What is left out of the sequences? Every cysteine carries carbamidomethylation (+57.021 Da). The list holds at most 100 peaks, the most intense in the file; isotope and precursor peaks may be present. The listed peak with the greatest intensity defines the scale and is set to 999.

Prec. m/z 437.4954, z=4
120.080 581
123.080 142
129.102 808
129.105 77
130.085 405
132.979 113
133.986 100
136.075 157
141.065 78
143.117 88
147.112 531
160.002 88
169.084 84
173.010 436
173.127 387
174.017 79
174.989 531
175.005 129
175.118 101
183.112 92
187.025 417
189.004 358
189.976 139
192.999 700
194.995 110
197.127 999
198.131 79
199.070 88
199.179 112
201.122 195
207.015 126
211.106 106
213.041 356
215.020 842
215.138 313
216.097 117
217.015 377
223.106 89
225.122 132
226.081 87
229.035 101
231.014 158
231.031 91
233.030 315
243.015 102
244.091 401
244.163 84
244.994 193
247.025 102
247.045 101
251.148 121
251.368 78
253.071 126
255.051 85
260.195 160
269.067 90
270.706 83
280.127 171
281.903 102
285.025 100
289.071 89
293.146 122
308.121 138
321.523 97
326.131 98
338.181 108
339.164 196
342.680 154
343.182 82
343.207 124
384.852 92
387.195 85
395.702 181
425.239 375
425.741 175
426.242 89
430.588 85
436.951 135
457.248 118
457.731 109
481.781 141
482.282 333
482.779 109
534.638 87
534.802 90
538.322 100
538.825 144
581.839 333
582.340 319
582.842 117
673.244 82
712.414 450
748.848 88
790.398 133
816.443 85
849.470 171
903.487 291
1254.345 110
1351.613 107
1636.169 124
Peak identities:
- 147.112: y1
- 260.195: y2
- 712.414: y6
- 849.470: y7
- 425.239: y7^2
- 481.781: y8^2
- 321.523: y8^3
- 538.322: y9^2
- 581.839: y10^2
- 129.102: y1-18
- 130.085: y1-17
- 225.122: b2-18
- 339.164: b3-18
- 215.138: a2
- 425.741: y7^2 isotope
- 426.242: y7^2 2nd isotope
- 582.340: y10^2 isotope
- 582.842: y10^2 2nd isotope
Call: ELNEVSLLHMHALLK (99%)
Mods: none
Chemical formula: C78H131N21O22S
Error: +1.5 ppm
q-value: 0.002
Taxon: Saccharomyces cerevisiae
Observed mass: 1745.952 Da

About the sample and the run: The sample analysed here came from Saccharomyces cerevisiae. The sample: strain: BY4742 derivative; material: purified oligosaccharyltransferase complex; genotype: OST3 complex only (ost6 deletion, OST3 overexpression, OST4-1D4 tag); extract: tryptic peptides, EndoH deglycosylated. The digesting enzyme was trypsin. For these measurements the instrument was Q Exactive and fragmentation was done by HCD.